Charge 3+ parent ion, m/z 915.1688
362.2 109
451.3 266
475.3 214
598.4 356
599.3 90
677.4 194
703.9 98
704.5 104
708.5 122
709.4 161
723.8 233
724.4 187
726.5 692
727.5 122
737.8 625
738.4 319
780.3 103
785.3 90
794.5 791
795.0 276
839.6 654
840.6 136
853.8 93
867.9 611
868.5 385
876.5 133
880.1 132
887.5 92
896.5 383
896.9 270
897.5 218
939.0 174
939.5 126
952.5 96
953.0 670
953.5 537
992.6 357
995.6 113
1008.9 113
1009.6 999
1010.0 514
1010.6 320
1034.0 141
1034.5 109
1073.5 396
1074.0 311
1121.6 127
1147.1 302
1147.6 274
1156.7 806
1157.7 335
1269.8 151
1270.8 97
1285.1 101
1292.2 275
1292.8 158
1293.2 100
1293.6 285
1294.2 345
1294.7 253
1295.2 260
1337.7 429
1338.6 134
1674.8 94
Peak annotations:
| m/z | ion |
|---|---|
| 451.3 | y1 |
| 598.4 | y2 |
| 726.5 | y3 |
| 839.6 | y4 |
| 952.5 | y5 |
| 1156.7 | y7 |
| 1269.8 | y8 |
| 703.9 | y9 2+ |
| 876.5 | y12 2+ |
| 1034.0 | y15 2+ |
| 362.2 | b1 |
| 475.3 | b2 |
| 677.4 | b4 |
| 992.6 | b7 |
| 1121.6 | b8 |
| 1337.7 | b10 |
| 737.8 | b11 2+ |
| 794.5 | b12 2+ |
| 867.9 | b13 2+ |
| 896.5 | b14 2+ |
| 953.0 | b15 2+ |
| 1010.0 | b16 2+ |
| 1073.5 | b17 2+ |
| 1147.1 | b18 2+ |
| 708.5 | y3-H2O |
| 709.4 | y3-NH3 |
| 887.5 | b14-H2O 2+ |
| 599.3 | y2 13C |
| 727.5 | y3 13C |
| 840.6 | y4 13C |
| 1157.7 | y7 13C |
| 1270.8 | y8 13C |
| 1338.6 | b10 13C |
Rank 1: (tmtpro)-GISDSLDETDHLFGLIQFK(tmtpro) - 99%
Mods: a TMTpro tag on the N-terminus and a TMTpro tag on K19
Formula: C112[13C]14H197N25[15N]4O38
Precursor mass error: +4.4 ppm
From protein: tRNA-dependent lipid II--amino acid ligase (KY5_4039, A0A291QC39)
Species: Streptomyces formicae
Residues whose order the peaks leave open: S3-D4, S5-D7, T9-D10

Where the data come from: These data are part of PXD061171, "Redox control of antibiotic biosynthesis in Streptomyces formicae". In terms of species, the sample is from Streptomyces formicae. Conditions of this sample: material: whole-cell biomass; medium: SFM agar; time: 5 days growth. Proteolysis: trypsin. The fragmentation method was CID, and the measurements were made on Orbitrap Eclipse. Fragments were measured at unit resolution, so match them within 0.5 m/z.